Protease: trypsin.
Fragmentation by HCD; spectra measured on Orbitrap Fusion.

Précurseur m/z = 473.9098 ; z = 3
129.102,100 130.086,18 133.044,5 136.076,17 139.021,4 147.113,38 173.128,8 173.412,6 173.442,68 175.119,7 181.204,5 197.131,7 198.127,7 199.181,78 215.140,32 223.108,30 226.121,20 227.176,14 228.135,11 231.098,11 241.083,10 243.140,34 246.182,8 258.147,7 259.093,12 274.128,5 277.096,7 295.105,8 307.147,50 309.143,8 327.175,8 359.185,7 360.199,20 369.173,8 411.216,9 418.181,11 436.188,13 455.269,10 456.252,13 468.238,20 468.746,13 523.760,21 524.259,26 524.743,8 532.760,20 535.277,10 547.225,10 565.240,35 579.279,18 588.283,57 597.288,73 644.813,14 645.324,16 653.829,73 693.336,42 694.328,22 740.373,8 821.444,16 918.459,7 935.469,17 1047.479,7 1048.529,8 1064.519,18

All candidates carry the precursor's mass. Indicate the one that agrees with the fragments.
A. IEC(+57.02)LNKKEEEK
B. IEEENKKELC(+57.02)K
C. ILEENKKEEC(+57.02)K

C
How many b and y ions match? 2 for A, 4 for B and 12 for C.

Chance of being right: 99%
Interpreted peaks:
147.113,y1 +K
307.147,y2 +C(+57.02)
436.188,y3 +E
565.240,y4 +E
693.336,y5 +K
411.216,y6²⁺ +K
935.469,y7 +N
468.238,y7²⁺
1064.519,y8 +E
532.760,y8²⁺
597.288,y9²⁺ +E
653.829,y10²⁺ +L
227.176,b2 +IL
129.102,y1-H2O
130.086,y1-NH3
418.181,y3-H2O
547.225,y4-H2O
918.459,y7-NH3
1047.479,y8-NH3
523.760,y8-H2O²⁺
588.283,y9-H2O²⁺
644.813,y10-H2O²⁺
199.181,a2
231.098,int. EE-CO
241.083,int. EE-H2O
258.147,int. KE
259.093,int. EE
133.044,C(cam) immonium
524.259,y8-H2O²⁺ isotope